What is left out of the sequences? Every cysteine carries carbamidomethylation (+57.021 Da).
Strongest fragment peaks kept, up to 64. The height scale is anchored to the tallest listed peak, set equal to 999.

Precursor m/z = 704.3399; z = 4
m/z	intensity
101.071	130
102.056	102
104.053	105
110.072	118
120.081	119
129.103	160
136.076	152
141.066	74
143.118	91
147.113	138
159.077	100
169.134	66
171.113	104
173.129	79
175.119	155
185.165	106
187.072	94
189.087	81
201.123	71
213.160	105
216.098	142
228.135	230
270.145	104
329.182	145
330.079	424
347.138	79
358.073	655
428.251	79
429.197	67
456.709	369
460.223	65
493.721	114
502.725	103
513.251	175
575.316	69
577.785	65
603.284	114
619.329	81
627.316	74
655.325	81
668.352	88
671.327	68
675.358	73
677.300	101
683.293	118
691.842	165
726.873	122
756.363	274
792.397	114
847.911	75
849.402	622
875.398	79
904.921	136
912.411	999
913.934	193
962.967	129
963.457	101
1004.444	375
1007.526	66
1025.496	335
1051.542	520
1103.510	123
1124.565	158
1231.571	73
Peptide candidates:
* GEGYRNPTEVQMSQLVLPCHTNQR | secure
Calculated monoisotopic mass: 2813.3337 Da; Explained intensity: 52%; Bonds covered: 13 of 23; Protein's organism: Homo sapiens; Order not shown by the fragments: G1-E2, G3-N6, P7-T8, S13-Q14, P18-C19, H20-Q23
Fragment matches:
imm Q 101.071
imm E 102.056
imm M 104.053
imm H 110.072
imm Y 136.076
a2 159.077
y1 175.119
LV-CO internal 185.165
b2 187.072
LV internal 213.160
a3 216.098
VQ internal 228.135
SQL internal 329.182
QMS internal 347.138
SQLV internal 428.251
b8-H2O++ 429.197
y7++ 456.709
MSQL internal 460.223
b9-H2O++ 493.721
b9++ 502.725
y8++ 513.251
y10++ 619.329
y5 655.325
b6 677.300
y12++ 726.873
y13++ 792.397
y14-NH3++ 847.911
b8 875.398
y7 912.411
b9 1004.444
y8 1025.496
b10 1103.510
y9 1124.565
b11 1231.571

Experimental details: The sample under study is from Homo sapiens. The sample: material: bladder tissue; method: LC-MS/MS, Q Exactive HF. Peptide fragmentation: HCD.